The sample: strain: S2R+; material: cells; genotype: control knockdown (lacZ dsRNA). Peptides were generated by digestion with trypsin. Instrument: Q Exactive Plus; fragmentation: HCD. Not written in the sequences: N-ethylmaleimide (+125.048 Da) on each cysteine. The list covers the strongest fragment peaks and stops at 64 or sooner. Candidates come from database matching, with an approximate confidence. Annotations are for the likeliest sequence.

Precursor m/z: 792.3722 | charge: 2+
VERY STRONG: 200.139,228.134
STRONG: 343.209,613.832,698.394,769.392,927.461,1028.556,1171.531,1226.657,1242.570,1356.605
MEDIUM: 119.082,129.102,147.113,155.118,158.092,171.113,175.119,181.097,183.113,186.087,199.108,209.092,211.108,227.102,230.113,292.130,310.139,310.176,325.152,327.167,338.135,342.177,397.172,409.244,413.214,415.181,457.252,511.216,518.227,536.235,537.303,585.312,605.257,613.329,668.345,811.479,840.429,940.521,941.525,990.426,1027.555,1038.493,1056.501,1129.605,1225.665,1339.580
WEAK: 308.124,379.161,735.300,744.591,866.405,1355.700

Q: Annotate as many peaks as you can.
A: 147.113 y1 +K | 310.176 y2 +Y | 409.244 y3 +V | 537.303 y5 +GA | 668.345 y6 +M | 769.392 y7 +T | 840.429 y8 +A | 927.461 y9 +S | 1056.501 y10 +E | 1171.531 y11 +D | 1242.570 y12 +A | 1356.605 y13 +N | 228.134 b2 +NL | 342.177 b3 +N | 413.214 b4 +A | 129.102 y1-H2O | 1038.493 y10-H2O | 1339.580 y13-NH3 | 211.108 b2-NH3 | 325.152 b3-NH3 | 511.216 b5-NH3 | 200.139 a2 | 158.092 int NA-CO | 171.113 int AV | 186.087 int NA

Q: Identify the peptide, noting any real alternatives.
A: NLNADESATMGAVYK
Est. probability: 99%
Lower-ranked matches: none
Looks chimeric with: EPEPTSEILQNPAR/2 at m/z 790.90, with 175.119 y1 | 227.102 b2 | 343.209 y3 | 457.252 y4 | 585.312 y5 | 698.394 y6 | 811.479 y7 | 940.521 y8 | 1027.555 y9